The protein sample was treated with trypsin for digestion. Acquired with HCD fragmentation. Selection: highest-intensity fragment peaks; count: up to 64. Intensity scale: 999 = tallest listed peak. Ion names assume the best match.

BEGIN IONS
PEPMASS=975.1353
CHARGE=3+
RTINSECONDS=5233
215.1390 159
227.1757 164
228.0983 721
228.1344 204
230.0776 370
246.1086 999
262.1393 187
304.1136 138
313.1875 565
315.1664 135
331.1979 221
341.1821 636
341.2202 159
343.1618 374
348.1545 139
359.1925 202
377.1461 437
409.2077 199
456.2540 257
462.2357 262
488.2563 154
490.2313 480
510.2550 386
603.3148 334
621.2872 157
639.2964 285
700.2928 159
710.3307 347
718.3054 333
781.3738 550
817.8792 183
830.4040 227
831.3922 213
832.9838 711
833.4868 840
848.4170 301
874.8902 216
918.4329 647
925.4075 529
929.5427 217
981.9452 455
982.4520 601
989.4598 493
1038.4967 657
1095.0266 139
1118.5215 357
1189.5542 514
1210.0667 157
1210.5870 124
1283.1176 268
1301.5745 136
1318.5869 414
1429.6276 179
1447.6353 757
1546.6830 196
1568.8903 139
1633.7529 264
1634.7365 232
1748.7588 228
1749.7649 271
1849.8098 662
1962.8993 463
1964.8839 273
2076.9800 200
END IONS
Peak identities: 215.1390 is int TI; 227.1757 is int II; 228.0983 is b3-H2O; 228.1344 is int NI; 230.0776 is int DN; 246.1086 is b3; 262.1393 is y2; 304.1136 is int TDS; 331.1979 is a4; 341.1821 is b4-H2O; 341.2202 is int NII; 343.1618 is int DNI; 359.1925 is b4; 377.1461 is int FDN; 409.2077 is y3; 488.2563 is b5-H2O; 490.2313 is int IFDN; 510.2550 is y4; 621.2872 is b6; 639.2964 is y5; 710.3307 is y6; 718.3054 is b7-NH3; 781.3738 is y7; 830.4040 is b8-H2O; 831.3922 is b8-NH3; 848.4170 is b8; 874.8902 is y16 2+; 918.4329 is y8; 925.4075 is y17 2+; 981.9452 is y18 2+; 982.4520 is y18 2+ M+1; 989.4598 is y9; 1038.4967 is y19 2+; 1095.0266 is y20 2+; 1118.5215 is y10; 1189.5542 is y11; 1283.1176 is y23 2+; 1301.5745 is y12-NH3; 1318.5869 is y12; 1429.6276 is y13-H2O; 1447.6353 is y13; 1546.6830 is y14; 1633.7529 is y15; 1748.7588 is y16; 1749.7649 is y16 M+1; 1849.8098 is y17; 1962.8993 is y18
Sequences that fit: {"SGTIFDNIIITDSVEEAEAHAAETFDK": 0.99}
Precursor error: +2.4 ppm
Explained intensity: 78%
Bond coverage: 22 of 26